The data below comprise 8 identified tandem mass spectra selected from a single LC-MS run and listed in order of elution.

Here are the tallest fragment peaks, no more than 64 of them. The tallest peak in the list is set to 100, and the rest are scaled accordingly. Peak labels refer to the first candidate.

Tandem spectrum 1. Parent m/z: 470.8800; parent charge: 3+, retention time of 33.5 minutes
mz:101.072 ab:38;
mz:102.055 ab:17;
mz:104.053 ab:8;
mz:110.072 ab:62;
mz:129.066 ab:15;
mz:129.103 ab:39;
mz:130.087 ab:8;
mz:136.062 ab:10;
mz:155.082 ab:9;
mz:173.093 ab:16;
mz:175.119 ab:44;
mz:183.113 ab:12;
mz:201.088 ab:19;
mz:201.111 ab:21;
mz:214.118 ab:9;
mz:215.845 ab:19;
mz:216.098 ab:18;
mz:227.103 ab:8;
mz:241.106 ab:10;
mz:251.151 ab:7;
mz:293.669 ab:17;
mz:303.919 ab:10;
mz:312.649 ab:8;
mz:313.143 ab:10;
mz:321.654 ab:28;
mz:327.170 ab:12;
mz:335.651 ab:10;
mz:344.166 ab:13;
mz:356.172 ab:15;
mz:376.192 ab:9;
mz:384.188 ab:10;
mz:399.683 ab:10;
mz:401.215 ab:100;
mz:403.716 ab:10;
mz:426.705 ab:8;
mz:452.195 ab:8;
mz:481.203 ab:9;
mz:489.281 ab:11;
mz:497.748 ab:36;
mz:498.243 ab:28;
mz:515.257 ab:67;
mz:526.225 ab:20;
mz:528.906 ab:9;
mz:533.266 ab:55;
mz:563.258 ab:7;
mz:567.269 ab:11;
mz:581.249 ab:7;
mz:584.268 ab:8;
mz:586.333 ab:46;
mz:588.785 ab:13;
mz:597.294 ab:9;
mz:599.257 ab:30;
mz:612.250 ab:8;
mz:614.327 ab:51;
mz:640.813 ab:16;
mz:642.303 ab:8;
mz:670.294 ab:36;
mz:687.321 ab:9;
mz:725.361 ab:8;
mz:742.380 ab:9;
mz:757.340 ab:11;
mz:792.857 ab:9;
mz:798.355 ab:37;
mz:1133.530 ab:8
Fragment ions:
563.258	y4
251.151	b2
481.203	b4
241.106	b4^2+
612.250	b5
129.103	y1-H2O
130.087	y1-NH3
101.072	immonium Q
104.053	immonium M
110.072	immonium H
Suggested sequence: HLDDMVHC(cam)QQK
P(correct): 0.90
Competing matches: none in contention
Matched intensity: 16%
Backbone bonds with an ion: 4 of 10
From protein: Myocardial zonula adherens protein (Myzap, Q3UIJ9)
Organism: Mus musculus
Neutral mass: 1409.618 Da

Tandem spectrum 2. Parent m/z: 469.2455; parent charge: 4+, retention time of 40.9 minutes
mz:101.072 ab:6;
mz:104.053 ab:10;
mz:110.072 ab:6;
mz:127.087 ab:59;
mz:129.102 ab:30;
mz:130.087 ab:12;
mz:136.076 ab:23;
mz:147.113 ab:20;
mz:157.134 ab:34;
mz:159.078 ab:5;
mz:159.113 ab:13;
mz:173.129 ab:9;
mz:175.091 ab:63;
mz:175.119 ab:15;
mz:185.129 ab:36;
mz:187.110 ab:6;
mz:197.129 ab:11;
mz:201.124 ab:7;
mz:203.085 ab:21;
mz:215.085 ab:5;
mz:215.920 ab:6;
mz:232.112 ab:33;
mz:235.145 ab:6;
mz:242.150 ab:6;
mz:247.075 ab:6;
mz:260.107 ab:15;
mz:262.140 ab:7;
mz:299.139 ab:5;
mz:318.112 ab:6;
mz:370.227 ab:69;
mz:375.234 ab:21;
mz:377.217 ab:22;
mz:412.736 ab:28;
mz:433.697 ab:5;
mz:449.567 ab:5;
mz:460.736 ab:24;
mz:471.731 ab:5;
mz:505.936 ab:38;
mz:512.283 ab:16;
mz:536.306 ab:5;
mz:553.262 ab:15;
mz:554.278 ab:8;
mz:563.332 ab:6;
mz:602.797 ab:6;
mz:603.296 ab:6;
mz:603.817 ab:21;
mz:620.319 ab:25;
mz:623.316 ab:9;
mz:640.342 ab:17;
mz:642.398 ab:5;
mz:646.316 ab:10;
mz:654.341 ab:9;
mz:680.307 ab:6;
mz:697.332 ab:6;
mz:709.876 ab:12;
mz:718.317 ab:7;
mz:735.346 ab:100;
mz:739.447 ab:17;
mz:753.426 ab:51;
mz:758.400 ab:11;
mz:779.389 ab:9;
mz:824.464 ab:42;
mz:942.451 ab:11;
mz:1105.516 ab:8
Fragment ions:
175.119	y1
709.876	y12^2+
758.400	y13^2+
505.936	y13^3+
260.107	b2
232.112	a2
101.072	immonium Q
110.072	immonium H
Suggested sequence: C(cam)VVPGQAHAQVTWHKR
P(correct): 0.90
Competing matches: none in contention
Matched intensity: 12%
Backbone bonds with an ion: 4 of 15
From protein: Basement membrane-specific heparan sulfate proteoglycan core protein (Hspg2, Q05793)
Organism: Mus musculus
Neutral mass: 1872.953 Da
Further peaks fit a co-eluting peptide: IAIQHLDK/2 at m/z 469.28, with y1 147.113, b2 185.129, y2 262.140, y4 512.283, b5 563.332, y5 640.342, y6 753.426, y7 824.464

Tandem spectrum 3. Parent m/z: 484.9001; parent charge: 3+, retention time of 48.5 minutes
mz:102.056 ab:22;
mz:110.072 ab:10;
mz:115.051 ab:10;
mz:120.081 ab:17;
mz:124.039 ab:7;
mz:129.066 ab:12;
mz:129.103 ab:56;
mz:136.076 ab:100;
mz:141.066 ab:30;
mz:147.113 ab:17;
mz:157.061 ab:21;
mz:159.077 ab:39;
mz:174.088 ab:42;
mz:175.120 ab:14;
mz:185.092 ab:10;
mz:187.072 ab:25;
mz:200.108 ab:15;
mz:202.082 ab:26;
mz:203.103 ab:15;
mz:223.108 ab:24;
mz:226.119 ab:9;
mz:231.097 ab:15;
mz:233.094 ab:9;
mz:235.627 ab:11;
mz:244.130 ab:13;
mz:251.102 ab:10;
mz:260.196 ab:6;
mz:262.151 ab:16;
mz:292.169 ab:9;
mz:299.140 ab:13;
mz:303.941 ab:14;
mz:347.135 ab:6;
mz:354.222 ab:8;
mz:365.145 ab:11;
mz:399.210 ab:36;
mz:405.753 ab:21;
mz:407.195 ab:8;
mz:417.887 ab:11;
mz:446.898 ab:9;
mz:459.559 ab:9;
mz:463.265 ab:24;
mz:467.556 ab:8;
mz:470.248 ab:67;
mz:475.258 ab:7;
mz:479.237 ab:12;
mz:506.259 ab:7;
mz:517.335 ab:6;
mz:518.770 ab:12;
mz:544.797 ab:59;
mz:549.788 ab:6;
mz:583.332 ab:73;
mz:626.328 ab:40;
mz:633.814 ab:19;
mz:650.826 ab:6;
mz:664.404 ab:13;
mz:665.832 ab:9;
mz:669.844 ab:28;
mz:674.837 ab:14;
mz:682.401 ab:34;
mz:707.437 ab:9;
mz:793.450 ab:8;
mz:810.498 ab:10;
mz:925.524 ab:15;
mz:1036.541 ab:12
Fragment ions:
147.113	y1
260.196	y2
517.335	y4
664.404	y5
793.450	y6
1036.541	y8
518.770	y8^2+
633.814	y10^2+
187.072	b2
129.103	y1-H2O
159.077	a2
102.056	immonium E
120.081	immonium F
Suggested sequence: GETENEEFEKLK
P(correct): 0.90
Competing matches: none in contention
Matched intensity: 20%
Backbone bonds with an ion: 7 of 11
From protein: Caldesmon 1 (Cald1, E9QA15)
Organism: Mus musculus
Neutral mass: 1451.678 Da

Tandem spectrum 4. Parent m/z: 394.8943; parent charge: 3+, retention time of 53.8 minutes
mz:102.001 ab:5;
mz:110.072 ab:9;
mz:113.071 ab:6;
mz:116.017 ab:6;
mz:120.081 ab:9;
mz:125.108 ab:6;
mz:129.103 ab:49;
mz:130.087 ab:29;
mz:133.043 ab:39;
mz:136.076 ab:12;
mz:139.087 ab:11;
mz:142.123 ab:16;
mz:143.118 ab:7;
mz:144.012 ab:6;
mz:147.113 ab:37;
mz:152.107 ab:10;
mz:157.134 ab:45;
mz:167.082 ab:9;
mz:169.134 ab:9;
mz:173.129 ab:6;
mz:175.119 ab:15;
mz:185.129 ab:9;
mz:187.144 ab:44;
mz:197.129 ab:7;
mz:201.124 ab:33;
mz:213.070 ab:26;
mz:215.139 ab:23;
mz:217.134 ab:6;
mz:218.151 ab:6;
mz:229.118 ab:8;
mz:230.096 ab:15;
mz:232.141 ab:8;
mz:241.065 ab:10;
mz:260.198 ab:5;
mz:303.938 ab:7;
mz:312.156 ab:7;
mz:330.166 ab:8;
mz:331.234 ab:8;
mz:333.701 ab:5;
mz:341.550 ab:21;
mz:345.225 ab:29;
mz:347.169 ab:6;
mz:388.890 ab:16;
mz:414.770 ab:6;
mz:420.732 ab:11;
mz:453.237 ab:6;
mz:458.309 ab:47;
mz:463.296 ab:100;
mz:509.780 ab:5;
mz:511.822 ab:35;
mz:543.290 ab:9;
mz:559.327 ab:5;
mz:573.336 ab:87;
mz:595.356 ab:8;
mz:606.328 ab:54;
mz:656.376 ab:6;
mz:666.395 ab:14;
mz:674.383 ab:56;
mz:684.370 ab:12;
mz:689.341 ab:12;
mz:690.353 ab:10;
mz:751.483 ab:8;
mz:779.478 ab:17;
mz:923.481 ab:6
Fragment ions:
147.113	y1
260.198	y2
331.234	y3
414.770	y7^2+
463.296	y8^2+
511.822	y9^2+
341.550	y9^3+
923.481	b8
129.103	y1-H2O
130.087	y1-NH3
453.237	b8-H2O^2+
509.780	b9-H2O^2+
133.043	a1
230.096	a2
388.890	parent-H2O^3+
595.356	internal PLRVE
666.395	internal PLRVEA
Suggested sequence: C(cam)PPLRVEALK
P(correct): 0.99
Competing matches: none in contention
Matched intensity: 34%
Backbone bonds with an ion: 6 of 9
From protein: COP9 signalosome complex subunit 1 (Gps1, Q99LD4)
Organism: Mus musculus
Neutral mass: 1181.661 Da

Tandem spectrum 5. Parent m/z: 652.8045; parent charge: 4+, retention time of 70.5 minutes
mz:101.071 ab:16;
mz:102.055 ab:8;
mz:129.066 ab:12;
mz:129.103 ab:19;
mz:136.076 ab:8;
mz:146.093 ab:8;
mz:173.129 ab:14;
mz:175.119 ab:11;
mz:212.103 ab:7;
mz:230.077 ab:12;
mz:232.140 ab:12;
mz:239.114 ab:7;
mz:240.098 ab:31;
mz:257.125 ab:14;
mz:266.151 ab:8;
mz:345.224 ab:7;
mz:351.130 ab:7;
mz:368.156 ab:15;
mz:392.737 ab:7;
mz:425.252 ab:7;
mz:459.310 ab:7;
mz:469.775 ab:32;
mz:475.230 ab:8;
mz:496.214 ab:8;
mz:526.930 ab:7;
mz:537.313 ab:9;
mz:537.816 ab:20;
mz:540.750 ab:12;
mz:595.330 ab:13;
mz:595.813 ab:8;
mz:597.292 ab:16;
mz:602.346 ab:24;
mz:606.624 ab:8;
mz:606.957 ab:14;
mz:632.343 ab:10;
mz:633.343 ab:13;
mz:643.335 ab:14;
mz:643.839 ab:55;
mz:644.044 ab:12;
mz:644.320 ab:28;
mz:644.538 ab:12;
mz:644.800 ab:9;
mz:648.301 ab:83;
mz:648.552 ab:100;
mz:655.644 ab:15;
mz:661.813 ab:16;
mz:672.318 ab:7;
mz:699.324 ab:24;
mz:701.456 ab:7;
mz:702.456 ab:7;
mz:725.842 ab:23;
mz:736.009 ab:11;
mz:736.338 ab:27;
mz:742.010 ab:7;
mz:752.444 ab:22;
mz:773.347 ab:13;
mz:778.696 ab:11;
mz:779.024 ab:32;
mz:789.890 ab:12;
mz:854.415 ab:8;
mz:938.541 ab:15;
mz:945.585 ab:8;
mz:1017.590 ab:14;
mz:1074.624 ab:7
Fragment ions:
175.119	y1
266.151	y4^2+
475.230	y8^2+
540.750	y9^2+
597.292	y10^2+
661.813	y11^2+
725.842	y12^2+
789.890	y13^2+
526.930	y13^3+
854.415	y14^2+
655.644	y16^3+
699.324	y17^3+
742.010	y18^3+
257.125	b2
239.114	b2-H2O
240.098	b2-NH3
368.156	b3-NH3
496.214	b4-NH3
101.071	a1
648.301	parent-H2O^4+
648.552	parent-NH3^4+
102.055	immonium E
Suggested sequence: QQQQMEQEKQELMASMEEARR
P(correct): 0.99
Competing matches: none in contention
Matched intensity: 43%
Backbone bonds with an ion: 13 of 20
From protein: Plectin (Plec, Q9QXS1)
Organism: Mus musculus
Neutral mass: 2607.189 Da

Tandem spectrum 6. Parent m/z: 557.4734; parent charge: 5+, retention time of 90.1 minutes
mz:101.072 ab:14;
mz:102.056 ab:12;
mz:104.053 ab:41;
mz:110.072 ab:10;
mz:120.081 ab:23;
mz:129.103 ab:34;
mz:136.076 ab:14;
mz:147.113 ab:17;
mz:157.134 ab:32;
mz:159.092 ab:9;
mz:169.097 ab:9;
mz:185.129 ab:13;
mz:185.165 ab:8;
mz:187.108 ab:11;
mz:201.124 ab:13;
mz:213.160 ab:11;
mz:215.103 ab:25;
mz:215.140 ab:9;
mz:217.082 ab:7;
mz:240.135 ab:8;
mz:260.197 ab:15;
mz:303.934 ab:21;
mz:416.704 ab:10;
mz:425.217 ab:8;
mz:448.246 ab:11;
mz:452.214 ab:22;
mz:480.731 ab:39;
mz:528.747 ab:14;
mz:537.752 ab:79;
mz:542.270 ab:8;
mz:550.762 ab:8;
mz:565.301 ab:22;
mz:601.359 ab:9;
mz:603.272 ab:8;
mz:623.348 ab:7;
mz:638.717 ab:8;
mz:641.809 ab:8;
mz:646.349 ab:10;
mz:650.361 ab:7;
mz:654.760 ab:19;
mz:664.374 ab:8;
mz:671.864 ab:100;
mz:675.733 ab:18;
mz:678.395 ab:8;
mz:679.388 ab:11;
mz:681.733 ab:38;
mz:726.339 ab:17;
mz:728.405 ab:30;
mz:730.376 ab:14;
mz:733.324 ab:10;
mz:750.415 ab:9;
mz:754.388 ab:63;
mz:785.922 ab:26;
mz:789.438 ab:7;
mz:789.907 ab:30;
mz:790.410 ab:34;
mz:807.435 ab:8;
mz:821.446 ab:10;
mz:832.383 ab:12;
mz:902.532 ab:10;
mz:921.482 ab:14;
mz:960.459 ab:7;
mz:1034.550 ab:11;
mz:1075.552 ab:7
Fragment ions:
147.113	y1
452.214	y4
565.301	y5
664.374	y6
921.482	y8
1034.550	y9
646.349	y11^2+
754.388	y13^2+
789.907	y14^2+
733.324	b6
832.383	b7
416.704	b7^2+
960.459	b8
480.731	b8^2+
537.752	b9^2+
603.272	b10^2+
129.103	y1-H2O
528.747	b9-H2O^2+
102.056	a1
101.072	immonium Q
104.053	immonium M
110.072	immonium H
790.410	y14^2+ 13C
Suggested sequence: EHHLSEVQNMASEEKLEQVLSSMK
P(correct): 0.99
Competing matches: none in contention
Matched intensity: 45%
Backbone bonds with an ion: 13 of 23
From protein: Isocitrate dehydrogenase [NAD] subunit, mitochondrial (Idh3b, Q91VA7)
Organism: Mus musculus
Neutral mass: 2782.331 Da

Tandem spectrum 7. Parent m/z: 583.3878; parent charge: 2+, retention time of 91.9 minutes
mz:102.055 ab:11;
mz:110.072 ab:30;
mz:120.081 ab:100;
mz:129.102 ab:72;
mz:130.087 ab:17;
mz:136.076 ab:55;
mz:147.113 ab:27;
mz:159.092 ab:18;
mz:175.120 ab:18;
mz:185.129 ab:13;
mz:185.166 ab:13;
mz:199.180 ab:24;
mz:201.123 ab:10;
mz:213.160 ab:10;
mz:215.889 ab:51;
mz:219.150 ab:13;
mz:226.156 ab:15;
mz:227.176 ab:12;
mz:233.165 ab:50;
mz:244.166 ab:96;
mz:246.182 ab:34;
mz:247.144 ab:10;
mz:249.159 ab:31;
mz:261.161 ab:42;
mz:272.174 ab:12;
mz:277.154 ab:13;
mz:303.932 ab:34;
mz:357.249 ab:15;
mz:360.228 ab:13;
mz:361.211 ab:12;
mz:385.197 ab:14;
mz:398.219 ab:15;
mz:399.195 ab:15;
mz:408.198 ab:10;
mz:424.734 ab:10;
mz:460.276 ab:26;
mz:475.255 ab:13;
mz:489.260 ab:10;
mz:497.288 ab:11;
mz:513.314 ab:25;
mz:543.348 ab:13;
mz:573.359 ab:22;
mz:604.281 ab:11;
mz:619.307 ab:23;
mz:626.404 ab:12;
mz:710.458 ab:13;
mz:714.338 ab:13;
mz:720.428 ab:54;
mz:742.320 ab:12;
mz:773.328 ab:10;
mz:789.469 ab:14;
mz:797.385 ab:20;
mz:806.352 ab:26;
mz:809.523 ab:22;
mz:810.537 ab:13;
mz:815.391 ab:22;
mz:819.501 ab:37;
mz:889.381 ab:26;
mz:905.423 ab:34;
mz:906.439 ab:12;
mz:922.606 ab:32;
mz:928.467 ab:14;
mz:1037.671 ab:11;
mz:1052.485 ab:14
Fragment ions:
147.113	y1
244.166	y2
357.249	y3
810.537	y7
1037.671	y10
710.458	b7
809.523	b8
922.606	b9
129.102	y1-H2O
130.087	y1-NH3
226.156	b5-H2O^2+
Suggested sequence: KGGLLQLVLPK
P(correct): 0.99
Competing matches: none in contention
Matched intensity: 22%
Backbone bonds with an ion: 6 of 10
From protein: Ubiquitin carboxyl-terminal hydrolase 19 (Usp19, Q3UJD6)
Organism: Mus musculus
Neutral mass: 1164.761 Da

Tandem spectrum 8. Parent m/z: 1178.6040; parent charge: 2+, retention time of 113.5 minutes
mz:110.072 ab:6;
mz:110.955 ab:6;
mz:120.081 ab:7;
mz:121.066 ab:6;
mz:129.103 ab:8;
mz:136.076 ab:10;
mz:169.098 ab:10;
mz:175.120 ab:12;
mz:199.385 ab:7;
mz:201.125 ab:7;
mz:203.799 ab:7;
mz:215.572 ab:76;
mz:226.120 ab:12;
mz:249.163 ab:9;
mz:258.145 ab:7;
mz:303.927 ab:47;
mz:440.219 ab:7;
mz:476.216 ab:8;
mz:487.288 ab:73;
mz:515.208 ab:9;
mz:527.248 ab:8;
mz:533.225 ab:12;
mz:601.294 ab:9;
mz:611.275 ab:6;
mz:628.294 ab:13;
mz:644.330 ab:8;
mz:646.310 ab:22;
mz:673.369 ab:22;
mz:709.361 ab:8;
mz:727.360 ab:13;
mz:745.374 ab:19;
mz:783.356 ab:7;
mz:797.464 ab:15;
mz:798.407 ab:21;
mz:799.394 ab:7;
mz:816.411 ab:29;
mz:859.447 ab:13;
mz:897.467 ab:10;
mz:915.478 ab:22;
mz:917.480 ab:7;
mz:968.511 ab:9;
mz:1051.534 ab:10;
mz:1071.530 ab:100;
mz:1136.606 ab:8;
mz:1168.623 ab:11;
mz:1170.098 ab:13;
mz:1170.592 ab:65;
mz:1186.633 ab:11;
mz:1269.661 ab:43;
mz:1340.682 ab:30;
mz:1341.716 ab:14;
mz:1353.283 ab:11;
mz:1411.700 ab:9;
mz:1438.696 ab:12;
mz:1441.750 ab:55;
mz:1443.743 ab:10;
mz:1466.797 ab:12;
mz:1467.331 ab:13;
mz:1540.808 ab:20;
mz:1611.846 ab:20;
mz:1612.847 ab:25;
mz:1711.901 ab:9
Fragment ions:
487.288	y5
673.369	y6
859.447	y7
1071.530	y9
1170.592	y10
1269.661	y11
1441.750	y13
1540.808	y14
1611.846	y15
533.225	b5
646.310	b6
745.374	b7
816.411	b8
915.478	b9
1186.633	b12
129.103	y1-H2O
201.125	y2-NH3
515.208	b5-H2O
628.294	b6-H2O
727.360	b7-H2O
798.407	b8-H2O
799.394	b8-NH3
897.467	b9-H2O
1168.623	b12-H2O
1170.098	parent-NH3^2+
1612.847	y15 13C
Suggested sequence: TSESQLVAVTAVVPDWWPTAAK
P(correct): 0.90
Competing matches: none in contention
Matched intensity: 60%
Backbone bonds with an ion: 11 of 21
From protein: Iron-sulfur cluster assembly factor IBA57, mitochondrial (Iba57, Q8CAK1)
Organism: Mus musculus
Neutral mass: 2355.193 Da

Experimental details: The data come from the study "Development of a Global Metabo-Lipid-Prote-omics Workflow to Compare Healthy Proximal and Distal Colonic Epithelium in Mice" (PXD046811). Sampled organism(s): Mus musculus. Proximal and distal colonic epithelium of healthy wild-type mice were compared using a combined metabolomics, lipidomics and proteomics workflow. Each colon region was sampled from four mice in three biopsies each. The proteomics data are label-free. Experimental condition: genotype: wild type; health: healthy. The enzyme used for digestion was trypsin. Run on Q Exactive HF-X, fragmented with HCD.